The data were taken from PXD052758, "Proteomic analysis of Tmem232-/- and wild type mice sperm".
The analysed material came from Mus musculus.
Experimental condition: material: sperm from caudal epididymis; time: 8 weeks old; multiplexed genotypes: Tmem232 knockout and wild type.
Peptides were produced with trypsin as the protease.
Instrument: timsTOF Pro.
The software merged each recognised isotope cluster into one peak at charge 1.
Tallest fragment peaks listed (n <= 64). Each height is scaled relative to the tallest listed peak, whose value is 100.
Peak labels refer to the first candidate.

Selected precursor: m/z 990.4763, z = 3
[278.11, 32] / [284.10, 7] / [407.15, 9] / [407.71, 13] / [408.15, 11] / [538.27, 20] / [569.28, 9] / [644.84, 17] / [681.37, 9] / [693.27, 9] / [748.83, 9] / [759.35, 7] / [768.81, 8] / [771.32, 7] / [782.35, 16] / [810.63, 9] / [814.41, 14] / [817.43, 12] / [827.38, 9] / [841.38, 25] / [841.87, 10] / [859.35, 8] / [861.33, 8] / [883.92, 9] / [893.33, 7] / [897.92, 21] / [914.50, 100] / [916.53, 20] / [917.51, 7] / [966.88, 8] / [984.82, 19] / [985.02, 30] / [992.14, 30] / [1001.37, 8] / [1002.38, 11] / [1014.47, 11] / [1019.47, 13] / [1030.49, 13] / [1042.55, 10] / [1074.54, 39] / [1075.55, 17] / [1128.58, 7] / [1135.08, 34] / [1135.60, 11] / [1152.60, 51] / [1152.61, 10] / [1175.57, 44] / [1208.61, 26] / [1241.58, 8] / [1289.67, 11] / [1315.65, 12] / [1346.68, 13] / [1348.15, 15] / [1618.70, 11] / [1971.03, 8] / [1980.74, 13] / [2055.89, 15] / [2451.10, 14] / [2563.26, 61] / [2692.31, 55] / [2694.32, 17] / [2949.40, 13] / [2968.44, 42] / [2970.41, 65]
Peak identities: y_9 914.50, y_10 +C[Carbamidomethyl] 1074.54, y_11 +T 1175.57, y_12++ +L 644.84, y_18++ 985.02, y_20++ +WN 1135.08, y_21++ +M[Oxidation] 1208.61, y_22 +F 2563.26, y_23 +E 2692.31, y_23++ 1346.68, b_2 +NY 278.11, b_3 +E 407.15, b_7 1001.37, b_13++ 841.38, b_14++ +L 897.92, b_16 +TC[Carbamidomethyl] 2055.89, b_16-H2O++ 1019.47, precursor-NH3+++ 984.82, internal PHLGYI 681.37
Rank 1: NYEFM[Oxidation]WNPHLGYILTC[Carbamidomethyl]PSNLGTGLR (fairly high, 90%)
Molecular formula: C134H197N35O38S2
Explained intensity: 47%
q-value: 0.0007
Organism: Mus musculus
Observed mass: 2968.407 Da
Order not shown by the fragments: N1-Y2, W6-N7, P8-I13, P17-R25